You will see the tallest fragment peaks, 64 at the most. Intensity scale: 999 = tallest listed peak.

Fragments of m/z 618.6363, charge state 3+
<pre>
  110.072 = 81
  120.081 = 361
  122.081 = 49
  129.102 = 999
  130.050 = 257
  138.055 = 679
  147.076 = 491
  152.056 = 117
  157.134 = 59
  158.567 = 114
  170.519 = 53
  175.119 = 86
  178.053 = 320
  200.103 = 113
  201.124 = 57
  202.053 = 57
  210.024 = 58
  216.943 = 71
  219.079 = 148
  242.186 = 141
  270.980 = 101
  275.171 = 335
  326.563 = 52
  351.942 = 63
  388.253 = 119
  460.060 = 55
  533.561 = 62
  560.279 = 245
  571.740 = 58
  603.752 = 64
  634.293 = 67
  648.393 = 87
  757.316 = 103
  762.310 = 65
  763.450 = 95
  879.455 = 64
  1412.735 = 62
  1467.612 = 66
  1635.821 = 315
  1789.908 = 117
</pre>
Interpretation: AM(+15.99)DEQGKSLDDFLIKQ
Reliability: 90%
Theoretical neutral mass: 1852.8877 Da | Precursor mass error: -0.3 ppm | Explained intensity: 32% | Bonds covered: 5 of 15 | Precursor neutral mass: 1852.887 Da | Order not fixed by the main ion series: A1-M2, D3-D11, F12-L13
Fragment assignments:
y1 147.076
immonium F 120.081
y2 275.171
y14 1635.821
y1-NH3 130.050
b2 219.079
y3 388.253
b11++ 603.752

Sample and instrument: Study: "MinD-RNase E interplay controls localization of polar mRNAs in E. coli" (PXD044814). Species: Escherichia coli. The sample: strain: chi1488 (minicell-producing); material: minicells (cell poles); extract: anti-GFP pull-down of MS2-GFP-bound RNA, on-bead tryptic digest. Proteins were subjected to digestion with trypsin. The spectra were recorded on Q Exactive Plus. Note that fragments of known charge are reported as if singly charged.